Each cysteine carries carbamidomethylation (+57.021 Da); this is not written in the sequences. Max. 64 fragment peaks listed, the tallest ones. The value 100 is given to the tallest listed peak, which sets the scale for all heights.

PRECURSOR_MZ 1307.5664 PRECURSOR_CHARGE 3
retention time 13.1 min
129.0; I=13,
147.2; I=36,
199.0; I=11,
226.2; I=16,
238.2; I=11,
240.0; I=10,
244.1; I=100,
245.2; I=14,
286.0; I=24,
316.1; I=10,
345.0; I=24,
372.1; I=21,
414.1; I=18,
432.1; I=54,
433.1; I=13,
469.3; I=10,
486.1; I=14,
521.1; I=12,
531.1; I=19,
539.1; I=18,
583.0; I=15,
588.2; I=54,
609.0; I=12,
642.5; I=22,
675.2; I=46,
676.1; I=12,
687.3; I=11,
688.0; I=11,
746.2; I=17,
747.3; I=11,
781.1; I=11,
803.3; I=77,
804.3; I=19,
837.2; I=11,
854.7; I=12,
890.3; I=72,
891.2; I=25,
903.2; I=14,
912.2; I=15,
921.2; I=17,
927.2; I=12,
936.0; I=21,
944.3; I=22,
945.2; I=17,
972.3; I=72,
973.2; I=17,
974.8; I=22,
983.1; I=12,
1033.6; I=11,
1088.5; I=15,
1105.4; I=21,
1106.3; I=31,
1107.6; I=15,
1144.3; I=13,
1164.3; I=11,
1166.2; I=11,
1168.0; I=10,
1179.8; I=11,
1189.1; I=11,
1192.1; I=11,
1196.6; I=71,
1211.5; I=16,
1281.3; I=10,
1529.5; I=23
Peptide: SSESSIDEHPAAGSSSPSQNQENNSNSSSQSGASGVSTPK
Probability: 90%
PTMs: none | Molecular formula: C152H242N50O72 | Explained intensity: 62% | Taxon: Drosophila melanogaster | Observed mass: 3919.677 Da | Order not shown by the fragments: S1-H9, P10-A12, G13-S16, P17-N23, N24-S28, S29-Q30
Matched peaks: 129.0 y1-H2O; 147.2 y1; 244.1 y2; 345.0 y3; 414.1 y4-H2O; 432.1 y4; 433.1 y4 M+1; 531.1 y5; 588.2 y6; 675.2 y7; 676.1 y7 M+1; 746.2 y8; 803.3 y9; 804.3 y9 M+1; 890.3 y10; 891.2 y10 M+1; 944.3 a9; 972.3 b9; 973.2 b9 M+1; 1033.6 b21-H2O(2+); 1088.5 y12-NH3; 1105.4 y12; 1164.3 b23(2+); 1196.6 y24(2+); 1211.5 b12; 1529.5 b16

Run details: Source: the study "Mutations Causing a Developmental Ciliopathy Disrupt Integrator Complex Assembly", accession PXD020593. Organisms in this study: Drosophila melanogaster and Homo sapiens. Conditions of this sample: strain: S2. Enzymatic digestion was performed using trypsin. Measurements were performed with Orbitrap Fusion as the instrument. Fragments were measured at unit resolution, so match them within 0.5 m/z.